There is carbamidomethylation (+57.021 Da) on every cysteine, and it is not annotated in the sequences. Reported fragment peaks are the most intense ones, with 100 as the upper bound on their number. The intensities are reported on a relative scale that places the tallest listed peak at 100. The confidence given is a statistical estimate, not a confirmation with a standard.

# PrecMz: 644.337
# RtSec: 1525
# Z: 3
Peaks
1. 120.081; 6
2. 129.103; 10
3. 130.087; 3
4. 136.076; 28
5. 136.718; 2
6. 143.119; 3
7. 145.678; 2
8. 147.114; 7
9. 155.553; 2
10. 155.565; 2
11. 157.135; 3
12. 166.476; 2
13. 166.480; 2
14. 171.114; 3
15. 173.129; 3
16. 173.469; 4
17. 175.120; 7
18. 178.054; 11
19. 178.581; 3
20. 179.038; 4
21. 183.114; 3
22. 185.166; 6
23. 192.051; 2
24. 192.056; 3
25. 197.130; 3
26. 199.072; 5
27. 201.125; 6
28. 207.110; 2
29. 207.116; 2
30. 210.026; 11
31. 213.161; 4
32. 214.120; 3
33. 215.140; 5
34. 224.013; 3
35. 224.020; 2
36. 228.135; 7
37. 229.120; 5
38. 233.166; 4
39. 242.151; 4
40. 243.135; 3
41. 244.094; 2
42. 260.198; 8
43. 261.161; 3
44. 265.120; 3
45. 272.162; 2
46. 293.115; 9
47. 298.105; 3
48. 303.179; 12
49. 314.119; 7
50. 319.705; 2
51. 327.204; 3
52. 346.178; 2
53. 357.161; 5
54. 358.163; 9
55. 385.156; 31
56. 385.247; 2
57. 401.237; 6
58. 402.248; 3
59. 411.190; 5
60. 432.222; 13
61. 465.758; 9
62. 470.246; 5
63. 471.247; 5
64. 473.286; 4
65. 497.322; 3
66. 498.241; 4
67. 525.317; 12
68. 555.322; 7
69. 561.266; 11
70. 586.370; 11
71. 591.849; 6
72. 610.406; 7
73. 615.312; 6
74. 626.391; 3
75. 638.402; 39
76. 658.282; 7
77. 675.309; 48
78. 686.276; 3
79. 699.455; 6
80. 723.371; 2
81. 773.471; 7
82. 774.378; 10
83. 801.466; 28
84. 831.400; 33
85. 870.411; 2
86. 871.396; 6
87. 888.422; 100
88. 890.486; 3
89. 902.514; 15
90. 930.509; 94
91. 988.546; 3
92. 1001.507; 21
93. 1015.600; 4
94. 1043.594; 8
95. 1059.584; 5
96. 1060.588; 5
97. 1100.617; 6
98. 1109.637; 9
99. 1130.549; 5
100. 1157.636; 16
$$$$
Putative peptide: RPGTILYEIGGVNEEGAR
Assignment confidence: very high, 99%
PTMs: none
Chemical formula: C83H135N25O28
Calculated mass: 1929.9908 Da
Explained intensity: 67%
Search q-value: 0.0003
Source protein: Large ribosomal subunit protein uL16 (rplP, A0A2C9CHS5)
Location: 99-116
Order taken from the database: R1-I5, G16-A17
Interpreted peaks: {"136.076": "imm(Y)", "143.119": "int. IG-CO", "171.114": "int. IG", "175.120": "y1", "197.130": "int. TI-H2O", "214.120": "int. VN", "215.140": "int. TI", "228.135": "int. IGG", "243.135": "int. EI", "244.094": "int. NE", "265.120": "int. YE-CO", "272.162": "int. GTI", "293.115": "int. YE", "303.179": "y3", "319.705": "b6²⁺", "327.204": "int. IGGV", "385.247": "int. GTIL", "401.237": "b7²⁺", "432.222": "y4", "465.758": "b8²⁺", "497.322": "a5", "525.317": "b5", "561.266": "y5", "610.406": "a6", "638.402": "b6", "658.282": "y6-NH3", "675.309": "y6", "773.471": "a7", "774.378": "y7", "801.466": "b7", "831.400": "y8", "870.411": "y9-H2O", "871.396": "y9-NH3", "888.422": "y9", "902.514": "a8", "930.509": "b8", "1001.507": "y10", "1015.600": "a9", "1043.594": "b9", "1100.617": "b10", "1130.549": "y11", "1157.636": "b11"}

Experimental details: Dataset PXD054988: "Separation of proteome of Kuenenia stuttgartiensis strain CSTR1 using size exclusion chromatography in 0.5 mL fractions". The sample comes from Candidatus Kuenenia stuttgartensis. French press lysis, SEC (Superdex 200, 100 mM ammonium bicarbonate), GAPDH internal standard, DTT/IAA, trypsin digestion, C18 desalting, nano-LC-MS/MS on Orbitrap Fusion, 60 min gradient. Conditions of this sample: run type: fraction series; strain: CSTR1; material: cell extract; extract: size exclusion fraction F3 (0.5 mL); fraction: F3. The digest was prepared with trypsin. Instrument and fragmentation method: Orbitrap Fusion, HCD.